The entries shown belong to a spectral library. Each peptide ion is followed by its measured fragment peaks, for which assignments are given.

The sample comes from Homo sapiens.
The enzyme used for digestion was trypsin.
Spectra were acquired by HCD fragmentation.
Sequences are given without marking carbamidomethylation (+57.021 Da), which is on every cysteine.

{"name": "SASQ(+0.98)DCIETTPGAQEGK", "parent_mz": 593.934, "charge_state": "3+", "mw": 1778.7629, "mz_values": [129.103, 131.083, 133.087, 147.114, 157.098, 158.094, 159.078, 167.057, 185.094, 186.089, 195.078, 204.136, 207.026, 213.089, 216.100, 221.086, 232.064, 234.146, 239.097, 246.110, 255.021, 268.980, 277.052, 279.048, 285.012, 286.011, 299.064, 299.173, 308.975, 327.204, 331.128, 333.180, 343.680, 344.979, 354.180, 355.073, 357.070, 373.084, 415.041, 416.039, 418.999, 450.227, 472.279, 483.224, 532.279, 558.254, 585.281, 589.297, 632.202, 650.215, 668.343, 686.352, 703.265, 736.344, 745.286, 763.299, 787.376, 858.464, 888.417, 924.422, 952.430, 975.378, 1001.499, 1017.489], "intensity_values": [4, 9, 2, 2, 1, 5, 9, 4, 2, 6, 3, 3, 2, 3, 3, 2, 3, 4, 18, 1, 1, 3, 1, 1, 22, 4, 19, 6, 4, 3, 3, 1, 26, 3, 4, 100, 1, 7, 5, 2, 6, 1, 4, 4, 3, 3, 1, 12, 1, 2, 1, 54, 1, 3, 2, 2, 9, 8, 20, 1, 2, 3, 6, 2], "label": ["y1-H2O", "a2", "", "y1", "", "", "b2", "", "", "", "", "y2", "", "", "", "", "", "", "", "b3", "", "", "", "", "", "", "", "", "", "", "", "y3", "y7++", "", "int. PGAQ", "", "", "", "", "", "", "", "", "int. PGAQE", "y5", "", "", "y6", "b6-H2O", "b6", "y7-H2O", "y7", "", "", "b7-H2O", "b7", "", "", "", "", "", "b9-H2O", "", "y10"]}
Est. probability: 0.99

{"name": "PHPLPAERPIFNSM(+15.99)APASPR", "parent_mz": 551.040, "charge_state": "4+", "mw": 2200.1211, "mz_values": [110.072, 115.088, 120.081, 125.072, 129.103, 136.076, 141.102, 153.066, 162.103, 166.062, 169.097, 175.119, 183.150, 184.072, 191.086, 207.125, 211.144, 212.139, 215.140, 235.075, 235.120, 243.135, 255.146, 264.151, 272.173, 330.194, 330.953, 342.177, 346.930, 359.205, 364.940, 378.200, 406.950, 412.231, 430.242, 430.933, 445.257, 449.239, 480.264, 490.955, 497.762, 509.286, 510.273, 527.295, 536.269, 554.819, 598.332, 608.315, 623.305, 628.353, 664.379, 664.853, 665.357, 685.371, 685.874, 710.332, 719.884, 846.945, 874.515, 994.517, 1021.576, 1135.634, 1204.651, 1222.654], "intensity_values": [17, 2, 8, 2, 5, 11, 6, 5, 9, 25, 5, 7, 15, 3, 3, 9, 7, 4, 2, 2, 100, 2, 12, 19, 6, 2, 6, 2, 8, 13, 3, 2, 3, 3, 20, 8, 7, 2, 3, 7, 3, 2, 4, 95, 2, 3, 21, 4, 3, 5, 3, 2, 3, 2, 3, 2, 7, 2, 3, 3, 4, 5, 8, 4], "label": ["imm(H)", "", "imm(F)", "", "", "", "int. PA-CO", "", "", "", "int. PA", "y1", "int. PL-CO", "", "", "a2", "int. PL", "", "", "int. SM(+15.99)", "b2", "", "y2-NH3", "y5++", "y2", "", "", "y3-NH3", "", "y3", "", "", "", "y4-H2O", "y4", "", "b4", "", "", "", "", "y5-H2O", "y5-NH3", "y5", "", "b10++", "y6", "", "", "b11++", "int. PLPAER", "", "", "b12++", "", "", "b13-H2O++", "", "", "", "", "", "", ""]}
Est. probability: 0.99

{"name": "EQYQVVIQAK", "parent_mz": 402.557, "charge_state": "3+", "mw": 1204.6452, "mz_values": [110.072, 120.081, 129.066, 129.103, 130.087, 136.066, 136.076, 147.114, 173.130, 175.120, 181.098, 182.094, 183.114, 185.056, 185.166, 187.145, 200.140, 201.124, 202.108, 207.113, 212.104, 215.139, 218.151, 223.072, 240.099, 242.151, 242.187, 247.108, 249.160, 255.147, 256.074, 258.109, 260.199, 273.157, 275.103, 284.625, 285.135, 288.204, 292.130, 312.155, 313.188, 328.163, 328.198, 329.184, 341.220, 346.174, 346.211, 358.138, 375.169, 419.241, 420.188, 438.200, 459.295, 502.280, 533.286, 558.365, 574.339, 575.362, 617.354, 630.293, 745.445, 859.497, 863.121, 1000.005], "intensity_values": [5, 4, 15, 43, 19, 3, 100, 22, 4, 33, 13, 4, 19, 6, 5, 4, 6, 11, 6, 27, 4, 3, 30, 4, 28, 17, 3, 6, 6, 4, 4, 14, 19, 4, 4, 3, 4, 11, 28, 3, 4, 4, 19, 16, 4, 4, 11, 6, 11, 4, 11, 5, 53, 5, 16, 29, 5, 4, 11, 5, 5, 10, 3, 3], "label": ["", "", "", "y1-H2O", "y1-NH3", "", "imm(Y)", "y1", "", "", "", "", "", "", "", "", "y2-H2O", "y2-NH3", "", "", "", "", "y2", "", "b2-H2O", "int. IQ", "", "", "", "", "", "b2", "", "", "", "", "", "", "int. QY", "", "int. IQA", "", "y3-H2O", "y3-NH3", "int. VIQ", "", "y3", "", "", "", "int. QYQ", "", "y4", "", "", "y5", "", "", "", "b5-H2O", "", "", "", ""]}
Est. probability: 0.99

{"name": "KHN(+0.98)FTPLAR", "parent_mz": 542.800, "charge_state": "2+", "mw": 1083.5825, "mz_values": [110.071, 112.087, 115.087, 120.081, 127.087, 129.102, 130.086, 136.076, 138.066, 141.102, 147.113, 156.077, 157.134, 158.093, 169.134, 175.119, 181.109, 185.092, 185.165, 205.145, 207.088, 211.145, 213.160, 221.140, 227.103, 227.139, 229.130, 231.124, 244.166, 246.157, 248.151, 248.162, 249.135, 253.094, 266.162, 281.088, 282.182, 284.173, 284.197, 298.139, 301.188, 317.219, 381.189, 395.207, 396.169, 439.266, 456.293, 513.317, 557.341, 631.354, 660.384, 665.295, 686.396, 704.362, 704.409, 730.392, 773.429, 775.400, 801.416, 806.427, 819.437, 872.451, 938.483, 956.497], "intensity_values": [72, 4, 4, 6, 8, 33, 7, 21, 4, 7, 10, 23, 4, 6, 5, 38, 3, 4, 19, 4, 5, 4, 21, 6, 3, 3, 6, 59, 7, 4, 3, 4, 9, 19, 15, 4, 4, 4, 3, 3, 11, 3, 5, 3, 4, 14, 18, 5, 11, 6, 4, 5, 4, 4, 59, 6, 9, 8, 16, 4, 100, 5, 4, 13], "label": ["imm(H)", "imm(R-NH3)", "", "imm(F)", "", "", "", "", "", "", "", "", "", "y1-NH3", "", "y1", "", "", "", "", "", "int. PL", "", "", "", "", "y2-NH3", "", "", "y2", "b2-H2O", "", "b2-NH3", "int. HN(+0.98)", "b2", "", "int. PLA", "", "", "", "", "", "b3", "", "", "y4-NH3", "y4", "", "y5", "", "", "", "y6-H2O", "", "y6", "", "", "", "", "", "y7", "", "y8-H2O", "y8"]}
Est. probability: 0.99

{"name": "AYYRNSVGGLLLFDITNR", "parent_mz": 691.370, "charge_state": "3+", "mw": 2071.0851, "mz_values": [120.081, 134.994, 136.076, 159.095, 175.119, 187.090, 199.181, 207.113, 215.085, 227.176, 228.135, 233.165, 235.108, 261.159, 263.103, 272.135, 289.162, 341.216, 346.179, 373.184, 376.187, 383.199, 390.210, 413.713, 452.082, 462.229, 470.737, 476.223, 484.732, 491.759, 503.294, 518.768, 527.278, 532.269, 532.767, 541.274, 554.273, 583.818, 597.818, 618.321, 748.363, 755.345, 765.390, 768.428, 826.422, 847.445, 854.417, 861.455, 878.474, 911.437, 918.476, 919.494, 920.007, 931.498, 968.460, 991.557, 1053.548, 1081.545, 1084.568, 1166.631, 1194.629, 1218.690, 1279.721, 1307.710], "intensity_values": [8, 4, 14, 3, 6, 2, 8, 5, 2, 6, 3, 5, 4, 4, 3, 3, 5, 2, 2, 3, 4, 2, 17, 3, 3, 2, 3, 3, 4, 2, 40, 3, 15, 2, 3, 8, 2, 2, 4, 47, 3, 5, 100, 12, 4, 3, 8, 2, 55, 4, 2, 3, 4, 3, 37, 15, 17, 51, 3, 9, 28, 3, 2, 4], "label": ["imm(F)", "", "imm(Y)", "", "y1", "", "int. LL-CO", "a2", "", "int. LL", "int. GGL", "int. LF-CO", "b2", "int. LF", "int. FD", "y2-NH3", "y2", "int. GGLL", "", "y3-NH3", "int. LFD", "y6++", "y3", "", "", "", "", "b9-NH3++", "b9++", "", "y4", "", "", "b10-H2O++", "b10-NH3++", "b10++", "b4", "", "b11++", "y5", "y6-NH3", "b6", "y6", "", "a7", "", "b7", "y7-NH3", "y7", "b8", "", "y16++", "", "", "b9", "y8", "a10", "b10", "", "a11", "b11", "y11", "a12", "b12"]}
Est. probability: 0.99

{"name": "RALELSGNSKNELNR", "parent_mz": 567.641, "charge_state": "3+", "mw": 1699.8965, "mz_values": [120.081, 129.103, 158.093, 175.120, 198.124, 216.135, 219.150, 244.093, 247.145, 272.136, 278.114, 289.163, 341.231, 361.184, 385.221, 387.220, 402.247, 430.734, 442.279, 453.242, 470.274, 485.289, 490.226, 513.280, 516.268, 531.291, 555.366, 555.964, 556.296, 561.637, 561.969, 577.302, 583.358, 585.815, 589.297, 616.330, 628.308, 642.392, 645.334, 652.377, 670.391, 699.421, 704.323, 727.414, 744.444, 773.429, 813.463, 824.436, 825.423, 841.455, 843.450, 860.464, 889.404, 893.453, 900.493, 910.484, 911.477, 928.488, 929.508, 945.513, 1031.518, 1056.585, 1118.553, 1119.555], "intensity_values": [18, 33, 3, 17, 4, 9, 26, 4, 6, 6, 3, 6, 9, 6, 3, 5, 23, 5, 5, 4, 40, 8, 6, 4, 4, 27, 5, 4, 6, 6, 19, 4, 24, 4, 11, 3, 14, 4, 100, 6, 16, 6, 10, 25, 6, 20, 6, 5, 4, 27, 6, 15, 45, 4, 13, 6, 7, 15, 5, 4, 6, 4, 3, 3], "label": ["", "", "y1-NH3", "y1", "int. SK-H2O", "int. SK", "", "int. NE", "", "y2-NH3", "", "y2", "b3", "", "y3-NH3", "y6++", "y3", "y7++", "a4", "", "b4", "", "", "y4-H2O", "y9++", "y4", "a5", "", "", "precursor-H2O+++", "precursor-NH3+++", "b11-NH3++", "b5", "b11++", "", "y11++", "y5-NH3", "a6", "y5", "b6-H2O", "b6", "a7", "", "b7", "", "y6", "a8", "b8-NH3", "", "b8", "", "y7", "", "", "a9", "b9-H2O", "", "b9", "", "", "y9", "b10", "y10", "y10 M+1"]}
Est. probability: 0.99